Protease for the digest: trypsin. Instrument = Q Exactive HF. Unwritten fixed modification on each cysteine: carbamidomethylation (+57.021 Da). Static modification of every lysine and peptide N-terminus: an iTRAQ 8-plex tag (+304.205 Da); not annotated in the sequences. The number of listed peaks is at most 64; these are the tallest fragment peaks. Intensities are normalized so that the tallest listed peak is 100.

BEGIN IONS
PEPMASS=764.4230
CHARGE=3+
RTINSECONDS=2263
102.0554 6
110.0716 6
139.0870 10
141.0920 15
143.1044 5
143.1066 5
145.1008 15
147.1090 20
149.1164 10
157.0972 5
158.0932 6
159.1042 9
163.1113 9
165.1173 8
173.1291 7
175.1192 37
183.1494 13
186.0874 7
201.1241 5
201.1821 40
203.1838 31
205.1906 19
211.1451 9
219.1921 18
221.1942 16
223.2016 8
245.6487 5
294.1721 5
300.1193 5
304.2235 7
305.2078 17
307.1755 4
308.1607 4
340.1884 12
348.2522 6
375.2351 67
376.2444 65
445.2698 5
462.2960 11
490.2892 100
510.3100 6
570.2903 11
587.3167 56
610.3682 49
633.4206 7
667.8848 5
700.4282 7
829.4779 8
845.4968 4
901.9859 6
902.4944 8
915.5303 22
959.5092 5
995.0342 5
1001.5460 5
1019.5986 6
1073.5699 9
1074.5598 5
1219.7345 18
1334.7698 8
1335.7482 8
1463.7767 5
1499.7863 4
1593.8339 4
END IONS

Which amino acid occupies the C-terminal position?
Arginine [R].

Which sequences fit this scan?
1. ANPLEENSLKPDSLR, 90%

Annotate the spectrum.
* 490.2892 = b2
* 375.2351 = y3
* 376.2444 = b1
* 587.3167 = y5
* 610.3682 = y8++
* 175.1192 = y1
* 1219.7345 = y8
* 183.1494 = PL-CO internal
* 340.1884 = PLE internal
* 462.2960 = a2
* 570.2903 = y5-NH3
* 211.1451 = PL internal
* 829.4779 = b5
* 700.4282 = b4
* 173.1291 = SL-CO internal
* 633.4206 = SLK internal
* 158.0932 = y1-NH3
* 102.0554 = E immonium
* 510.3100 = y6++
* 348.2522 = a1
* 1019.5986 = y6
* 300.1193 = PDS internal
* 201.1241 = SL internal

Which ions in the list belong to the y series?
y1, y3, y5, y6 and y8.

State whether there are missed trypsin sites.
No.

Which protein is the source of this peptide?
NADP-dependent oxidoreductase domain-containing protein (LOC106503221, A0A452FEU7), residues 110 to 124.

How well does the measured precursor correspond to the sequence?
By calculation the m/z is 764.4320, which means an error of -11.8 ppm.